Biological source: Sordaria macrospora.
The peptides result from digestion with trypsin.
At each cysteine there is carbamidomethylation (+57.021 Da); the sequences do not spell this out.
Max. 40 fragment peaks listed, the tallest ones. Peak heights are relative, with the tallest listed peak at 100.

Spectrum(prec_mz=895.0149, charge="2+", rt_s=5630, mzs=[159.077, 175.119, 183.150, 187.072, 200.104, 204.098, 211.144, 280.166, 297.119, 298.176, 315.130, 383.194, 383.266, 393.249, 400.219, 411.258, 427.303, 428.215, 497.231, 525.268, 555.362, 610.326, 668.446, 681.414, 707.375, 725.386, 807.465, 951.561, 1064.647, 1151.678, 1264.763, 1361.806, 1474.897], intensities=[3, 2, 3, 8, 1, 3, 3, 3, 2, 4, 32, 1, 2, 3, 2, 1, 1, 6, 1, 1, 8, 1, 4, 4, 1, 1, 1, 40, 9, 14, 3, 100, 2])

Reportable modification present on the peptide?
No.

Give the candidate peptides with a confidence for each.
DAQIPLSIGPEIPVALR
Match probability: 99%
Alternatives: none close

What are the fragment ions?
1361.806 = y13, 951.561 = y9, 315.130 = b3, 1151.678 = y11, 1064.647 = y10, 555.362 = y5, 187.072 = b2, 428.215 = b4, 668.446 = y6, 298.176 = internal PLS, 681.414 = y13(2+), 211.144 = internal IP, 1264.763 = y12, 183.150 = internal IP-28, 159.077 = a2, 280.166 = internal PLS-18, 175.119 = y1, 1474.897 = y14, 400.219 = a4, 297.119 = b3-18, 707.375 = b7-18, 411.258 = internal IPLS, 725.386 = b7, 525.268 = b5, 200.104 = internal AQ

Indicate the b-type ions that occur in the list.
b2, b3, b4, b5 and b7.